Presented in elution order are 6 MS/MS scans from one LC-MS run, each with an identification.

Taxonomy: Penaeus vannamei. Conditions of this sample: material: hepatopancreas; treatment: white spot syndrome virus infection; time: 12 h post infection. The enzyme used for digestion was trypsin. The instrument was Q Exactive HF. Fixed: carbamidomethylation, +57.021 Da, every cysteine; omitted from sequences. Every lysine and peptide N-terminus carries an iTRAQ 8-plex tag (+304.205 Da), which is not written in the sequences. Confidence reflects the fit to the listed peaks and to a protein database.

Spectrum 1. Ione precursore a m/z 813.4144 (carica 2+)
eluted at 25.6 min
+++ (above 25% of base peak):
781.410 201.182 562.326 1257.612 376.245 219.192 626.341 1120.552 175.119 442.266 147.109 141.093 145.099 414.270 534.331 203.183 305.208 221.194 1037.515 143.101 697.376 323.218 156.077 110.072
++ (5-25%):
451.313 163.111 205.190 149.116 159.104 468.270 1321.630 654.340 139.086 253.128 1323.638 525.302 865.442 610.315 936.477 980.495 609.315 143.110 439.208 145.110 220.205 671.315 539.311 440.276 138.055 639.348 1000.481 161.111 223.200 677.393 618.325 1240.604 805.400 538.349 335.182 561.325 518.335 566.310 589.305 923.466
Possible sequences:
1. HM(+15.99)GGPEAPPAWR: confident
PTMs: oxidation on M2
Formula: C65[13C]7H108N21[15N]O19S
Theoretical neutral mass: 1624.8087 Da
Bond coverage: 7 of 11
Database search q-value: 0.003
From protein: Aminopeptidase NAALADL1 (C7M84_003070, A0A423TP75)
What each peak is: imm(H) 110.072, y1 175.119, b1 442.266, b2 589.305, y5-NH3 609.315, y5 626.341, b4-CH4SO 639.348, y6 697.376, p-CH4SO++ 781.410, b6-CH4SO 865.442, y8 923.466, b7-CH4SO 936.477, y9 980.495, b7 1000.481, y10 1037.515, y11-CH4SO 1120.552

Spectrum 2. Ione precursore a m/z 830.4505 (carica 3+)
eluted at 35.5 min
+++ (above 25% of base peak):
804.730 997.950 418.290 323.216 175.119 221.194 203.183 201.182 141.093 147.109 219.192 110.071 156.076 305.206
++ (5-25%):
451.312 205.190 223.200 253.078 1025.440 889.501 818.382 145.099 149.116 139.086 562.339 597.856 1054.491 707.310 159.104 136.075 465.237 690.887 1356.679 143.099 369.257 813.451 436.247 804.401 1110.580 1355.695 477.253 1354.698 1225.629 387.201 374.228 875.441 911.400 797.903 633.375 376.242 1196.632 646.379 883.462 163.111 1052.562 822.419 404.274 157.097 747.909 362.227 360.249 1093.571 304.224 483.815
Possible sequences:
1. KAWEAANNITVEELHR: probable
PTMs: only the fixed ones
Formula: C96[13C]14H177N31[15N]2O32
Theoretical neutral mass: 2488.3648 Da
Bond coverage: 7 of 15
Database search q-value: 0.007
From protein: Septin (C7M84_019190, A0A3R7PEA4)
What each peak is: imm(H) 110.071, y1 175.119, b1++ 369.257, b4++ 562.339, b5++ 597.856, b6++ 633.375, y7 883.462, y9-NH3 1093.571, y9 1110.580

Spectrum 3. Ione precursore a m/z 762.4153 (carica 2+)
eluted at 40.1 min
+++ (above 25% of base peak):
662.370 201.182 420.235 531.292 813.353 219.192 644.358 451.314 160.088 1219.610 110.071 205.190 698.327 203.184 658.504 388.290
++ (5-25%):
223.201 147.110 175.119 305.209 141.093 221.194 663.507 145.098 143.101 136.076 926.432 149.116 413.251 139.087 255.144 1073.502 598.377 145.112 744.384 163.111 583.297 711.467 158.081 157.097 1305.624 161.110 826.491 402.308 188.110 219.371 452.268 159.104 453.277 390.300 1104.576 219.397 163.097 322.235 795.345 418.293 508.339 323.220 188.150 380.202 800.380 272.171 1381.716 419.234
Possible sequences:
1. DYDDIFK: confident
PTMs: only the fixed ones
Formula: C56[13C]14H106N14[15N]2O21
Theoretical neutral mass: 1522.8129 Da
Bond coverage: 6 of 6
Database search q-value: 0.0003
From protein: phytanoyl-CoA dioxygenase (C7M84_004696, A0A423UAY7)
What each peak is: imm(Y) 136.076, cleaved tag 305.209, b1 420.235, y1 451.314, b2 583.297, y2 598.377, b3 698.327, y3 711.467, b4-H2O 795.345, b4 813.353, y4 826.491, b5 926.432, b6 1073.502, y6 1104.576

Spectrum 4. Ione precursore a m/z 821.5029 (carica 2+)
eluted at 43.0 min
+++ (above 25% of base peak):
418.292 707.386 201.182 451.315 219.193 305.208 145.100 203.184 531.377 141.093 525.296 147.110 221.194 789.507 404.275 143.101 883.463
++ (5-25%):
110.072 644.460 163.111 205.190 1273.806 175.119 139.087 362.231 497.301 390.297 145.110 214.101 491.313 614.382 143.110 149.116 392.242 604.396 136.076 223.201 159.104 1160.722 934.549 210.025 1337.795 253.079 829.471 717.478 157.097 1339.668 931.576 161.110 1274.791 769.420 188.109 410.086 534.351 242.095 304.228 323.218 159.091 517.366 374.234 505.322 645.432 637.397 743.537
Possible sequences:
1. ILITGEIM(+15.99)K: confident
PTMs: oxidation on M8
Formula: C60[13C]14H132N16[15N]2O20S
Theoretical neutral mass: 1640.9996 Da
Bond coverage: 5 of 8
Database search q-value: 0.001
From protein: CREG-like beta-barrel domain-containing protein (C7M84_014712, A0A3R7QH46)
What each peak is: cleaved tag 305.208, a1 390.297, b1 418.292, y1 451.315, b2 531.377, y2-CH4SO 534.351, b3 644.460, p-CH4SO++ 789.507, b6 931.576, y6-CH4SO 934.549

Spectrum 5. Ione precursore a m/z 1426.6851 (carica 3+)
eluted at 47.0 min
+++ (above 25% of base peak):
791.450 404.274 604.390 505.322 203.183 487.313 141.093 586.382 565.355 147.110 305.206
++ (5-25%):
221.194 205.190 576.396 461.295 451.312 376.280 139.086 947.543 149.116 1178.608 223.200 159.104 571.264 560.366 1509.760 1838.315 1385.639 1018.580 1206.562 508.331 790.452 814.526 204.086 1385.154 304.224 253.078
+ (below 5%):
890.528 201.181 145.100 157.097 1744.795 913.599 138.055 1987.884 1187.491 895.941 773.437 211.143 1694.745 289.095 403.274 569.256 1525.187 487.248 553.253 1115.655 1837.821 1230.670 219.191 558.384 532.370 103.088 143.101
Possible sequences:
1. VTVPIVSDDECRDAYGQSDIEDSMICAGVPEGGK: confident
PTMs: only the fixed ones
Formula: C165[13C]14H289N47[15N]2O65S3
Theoretical neutral mass: 4277.0388 Da
Bond coverage: 18 of 33
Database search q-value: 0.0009
What each peak is: int(GV) 157.097, int(PI) 211.143, int(CAG) 289.095, a1 376.280, b1 404.274, y1 451.312, b2-H2O 487.313, b2 505.322, y2 508.331, y3 565.355, a3 576.396, b3-H2O 586.382, b3 604.390, y5-H2O 773.437, y5 791.450, b5 814.526, y6 890.528, b13++ 895.941, b6 913.599, y7 947.543, y8 1018.580, b8 1115.655, y9 1178.608, b19++ 1206.562, b9 1230.670, b22++ 1385.154, y12 1509.760, b28++ 1694.745, y31++ 1837.821, y31++ isotope 1838.315

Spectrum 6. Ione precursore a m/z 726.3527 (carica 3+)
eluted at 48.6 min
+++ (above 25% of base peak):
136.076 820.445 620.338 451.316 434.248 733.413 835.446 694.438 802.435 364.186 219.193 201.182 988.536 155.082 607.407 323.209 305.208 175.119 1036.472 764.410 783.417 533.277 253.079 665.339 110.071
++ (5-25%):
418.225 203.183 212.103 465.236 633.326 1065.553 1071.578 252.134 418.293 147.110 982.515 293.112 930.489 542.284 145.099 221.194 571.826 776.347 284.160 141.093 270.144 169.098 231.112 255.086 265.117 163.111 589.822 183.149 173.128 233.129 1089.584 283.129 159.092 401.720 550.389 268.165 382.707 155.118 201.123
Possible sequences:
1. LSDYFPNPYTNDEAAR: probable
PTMs: only the fixed ones
Formula: C90[13C]7H141N24[15N]O32
Theoretical neutral mass: 2176.0380 Da
Bond coverage: 6 of 15
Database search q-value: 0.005
From protein: Cytochrome c1, heme protein, mitochondrial (C7M84_004636, A0A3R7QSN8)
What each peak is: imm(Y) 136.076, y1 175.119, b1 418.293, y7 776.347, b4 783.417, b5 930.489, y9 1036.472